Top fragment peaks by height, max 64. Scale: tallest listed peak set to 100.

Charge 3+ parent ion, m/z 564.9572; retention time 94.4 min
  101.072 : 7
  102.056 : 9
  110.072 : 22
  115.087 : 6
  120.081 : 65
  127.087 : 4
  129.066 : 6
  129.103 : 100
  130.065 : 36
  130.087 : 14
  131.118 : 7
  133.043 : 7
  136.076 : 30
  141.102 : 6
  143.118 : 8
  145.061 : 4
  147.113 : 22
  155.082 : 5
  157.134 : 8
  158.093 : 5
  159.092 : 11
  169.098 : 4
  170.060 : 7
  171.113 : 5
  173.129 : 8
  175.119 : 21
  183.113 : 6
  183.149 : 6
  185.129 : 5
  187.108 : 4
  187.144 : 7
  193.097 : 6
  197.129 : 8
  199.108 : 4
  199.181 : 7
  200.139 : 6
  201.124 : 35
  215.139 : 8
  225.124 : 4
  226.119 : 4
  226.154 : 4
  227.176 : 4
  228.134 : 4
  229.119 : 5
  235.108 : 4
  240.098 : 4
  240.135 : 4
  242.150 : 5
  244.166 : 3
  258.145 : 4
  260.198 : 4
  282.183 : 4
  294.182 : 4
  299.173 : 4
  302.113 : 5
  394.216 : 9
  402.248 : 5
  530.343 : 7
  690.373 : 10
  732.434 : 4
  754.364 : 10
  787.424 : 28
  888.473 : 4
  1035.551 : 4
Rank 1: DIKWDFTPC[Carbamidomethyl]KNLR
Conf.: 0.99
Modifications: carbamidomethylation on C9
Calculated mass: 1691.8454 Da
Error: +2.6 ppm
Bond coverage: 8 of 12
Organism: Homo sapiens
Observed mass: 1691.850 Da
Residues whose order the peaks leave open: D1-I2, K3-D5, N11-L12
Labelled peaks:
- 120.08: immonium F
- 133.04: immonium C(cam)
- 158.09: y1-NH3
- 159.09: immonium W
- 175.12: y1
- 201.12: a2
- 229.12: b2
- 394.22: y6(2+)
- 402.25: y3
- 530.34: y4
- 690.37: y5
- 787.42: y6
- 888.47: y7
- 1035.55: y8

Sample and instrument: The origin of the sample is Homo sapiens. Conditions of this sample: material: peripheral blood mononuclear cells; treatment: inflammatory stimulation; extract: nuclear proteins; method: Q Exactive LC-MS/MS. Proteolytic enzyme: trypsin. Ion dissociation was performed by HCD.